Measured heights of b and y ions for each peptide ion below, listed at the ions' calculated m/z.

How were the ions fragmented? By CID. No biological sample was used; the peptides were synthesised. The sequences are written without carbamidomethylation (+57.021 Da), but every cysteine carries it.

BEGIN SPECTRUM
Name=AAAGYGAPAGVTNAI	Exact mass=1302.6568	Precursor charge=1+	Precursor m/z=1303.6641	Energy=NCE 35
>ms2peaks
	418.230|1 "y4"
	434.203|1 "b5"
	491.225|1 "b6"
	517.298|1 "y5"
	562.262|3 "b7"
	574.320|1 "y6"
	645.357|2 "y7"
	659.315|1 "b8"
	730.352|9 "b9"
	742.409|100 "y8"
	787.373|4 "b10"
	813.446|11 "y9"
	870.468|16 "y10"
	886.442|28 "b11"
	987.489|10 "b12"
	1033.531|7 "y11"
	1090.553|22 "y12"
	1101.532|15 "b13"
	1161.590|20 "y13"
	1172.569|49 "b14"
	1232.627|1 "y14"
END SPECTRUM

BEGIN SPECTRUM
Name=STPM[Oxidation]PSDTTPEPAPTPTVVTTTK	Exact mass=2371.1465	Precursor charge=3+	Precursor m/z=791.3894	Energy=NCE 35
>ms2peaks
	248.160|1 "y2"
	286.140|1 "b3"
	324.700|1 "y6++"
	349.208|1 "y3"
	423.750|2 "y8++"
	433.175|10 "b4"
	450.256|4 "y4"
	474.274|1 "y9++"
	522.800|68 "y10++"
	530.228|1 "b5"
	549.324|12 "y5"
	558.319|2 "y11++"
	606.845|100 "y12++"
	617.260|4 "b6"
	648.393|1 "y6"
	671.367|1 "y13++"
	719.893|55 "y14++"
	732.287|6 "b7"
	749.440|1 "y7"
	770.417|13 "y15++"
	820.941|6 "y16++"
	833.335|9 "b8"
	846.493|18 "y8"
	878.454|5 "y17++"
	921.970|2 "y18++"
	934.382|16 "b9"
	947.541|3 "y9"
	970.497|45 "y19++"
	1031.435|1 "b10"
	1044.594|59 "y10"
	1092.541|12 "y21++"
	1115.631|2 "y11"
	1160.478|29 "b11"
	1212.683|12 "y12"
	1257.530|1 "b12"
	1328.568|32 "b13"
	1341.726|1 "y13"
	1438.779|1 "y14"
	1526.668|2 "b15"
	1539.826|1 "y15"
END SPECTRUM

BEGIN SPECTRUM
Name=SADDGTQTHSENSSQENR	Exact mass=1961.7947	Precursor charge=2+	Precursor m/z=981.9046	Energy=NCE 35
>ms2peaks
	289.162|5 "y2"
	446.152|3 "b5"
	594.255|4 "y10++"
	633.295|16 "y5"
	720.327|18 "y6"
	759.332|6 "y13++"
	776.306|3 "b8"
	787.843|44 "y14++"
	834.370|31 "y7"
	845.357|100 "y15++"
	902.870|21 "y16++"
	913.365|20 "b9"
	938.389|5 "y17++"
	1000.397|7 "b10"
	1050.445|32 "y9"
	1129.439|20 "b11"
	1187.504|12 "y10"
	1288.551|14 "y11"
	1330.514|3 "b13"
END SPECTRUM

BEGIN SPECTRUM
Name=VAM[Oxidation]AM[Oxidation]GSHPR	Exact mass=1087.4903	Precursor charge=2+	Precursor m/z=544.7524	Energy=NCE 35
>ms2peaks
	171.113|3 "b2"
	175.119|6 "y1"
	272.172|78 "y2"
	318.148|10 "b3"
	389.185|13 "b4"
	409.170|15 "b8++"
	409.231|15 "y3"
	457.697|8 "b9++"
	459.700|100 "y8++"
	495.218|65 "y9++"
	496.263|38 "y4"
	536.221|99 "b5"
	553.284|61 "y5"
	680.274|2 "b7"
	700.320|48 "y6"
	771.357|41 "y7"
	817.333|46 "b8"
	914.386|11 "b9"
	918.392|9 "y8"
END SPECTRUM

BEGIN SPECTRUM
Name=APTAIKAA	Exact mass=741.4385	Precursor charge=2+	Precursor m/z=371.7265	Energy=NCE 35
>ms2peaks
	161.092|6 "y2"
	169.097|25 "b2"
	237.158|5 "y5++"
	270.145|11 "b3"
	287.682|32 "y6++"
	289.187|9 "y3"
	291.684|4 "b6++"
	327.203|15 "b7++"
	336.208|100 "y7++"
	341.182|15 "b4"
	402.271|36 "y4"
	454.266|8 "b5"
	473.308|28 "y5"
	574.356|72 "y6"
	582.361|8 "b6"
	653.398|6 "b7"
	671.409|3 "y7"
END SPECTRUM

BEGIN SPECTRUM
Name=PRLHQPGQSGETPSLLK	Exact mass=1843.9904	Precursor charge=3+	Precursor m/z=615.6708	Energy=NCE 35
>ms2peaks
	187.144|1 "y3++"
	252.656|1 "b4++"
	254.161|2 "b2"
	260.197|3 "y2"
	279.186|1 "y5++"
	316.685|16 "b5++"
	365.211|3 "b6++"
	367.245|2 "b3"
	373.281|2 "y3"
	393.722|12 "b7++"
	422.742|1 "y8++"
	457.751|32 "b8++"
	460.313|3 "y4"
	466.258|1 "y9++"
	501.267|13 "b9++"
	504.304|29 "b4"
	530.288|7 "y10++"
	557.366|14 "y5"
	558.798|7 "y11++"
	594.299|22 "b11++"
	607.325|100 "y12++"
	632.363|66 "b5"
	644.823|7 "b12++"
	658.413|12 "y6"
	671.354|17 "y13++"
	729.415|2 "b6"
	736.866|10 "b14++"
	739.884|2 "y14++"
	786.437|7 "b7"
	787.456|7 "y7"
	793.408|21 "b15++"
	796.426|4 "y15++"
	844.477|19 "y8"
	849.950|25 "b16++"
	874.476|3 "y16++"
	914.495|3 "b8"
	931.509|31 "y9"
	1001.528|1 "b9"
	1058.549|1 "b10"
	1059.568|3 "y10"
	1116.589|3 "y11"
	1187.592|1 "b11"
	1213.642|9 "y12"
	1288.639|1 "b12"
	1478.760|1 "y14"
END SPECTRUM

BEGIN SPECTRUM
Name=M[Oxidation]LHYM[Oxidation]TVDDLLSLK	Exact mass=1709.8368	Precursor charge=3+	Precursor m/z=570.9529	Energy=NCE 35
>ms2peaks
	174.118|1 "y3++"
	260.197|1 "y2"
	261.127|3 "b2"
	281.128|2 "b4++"
	287.202|1 "y5++"
	347.229|8 "y3"
	354.646|3 "b5++"
	398.186|2 "b3"
	402.229|3 "y7++"
	405.170|10 "b6++"
	451.763|4 "y8++"
	454.704|28 "b7++"
	460.313|15 "y4"
	502.287|2 "y9++"
	512.217|11 "b8++"
	561.249|10 "b4"
	573.397|1 "y5"
	626.273|8 "b10++"
	657.336|1 "y11++"
	682.815|4 "b11++"
	688.424|13 "y6"
	708.284|4 "b5"
	725.866|2 "y12++"
	726.331|4 "b12++"
	782.408|3 "y13++"
	782.873|3 "b13++"
	803.451|100 "y7"
	809.332|11 "b6"
	902.519|3 "y8"
	908.400|3 "b7"
	1003.567|1 "y9"
	1023.427|1 "b8"
	1138.454|1 "b9"
	1251.538|1 "b10"
END SPECTRUM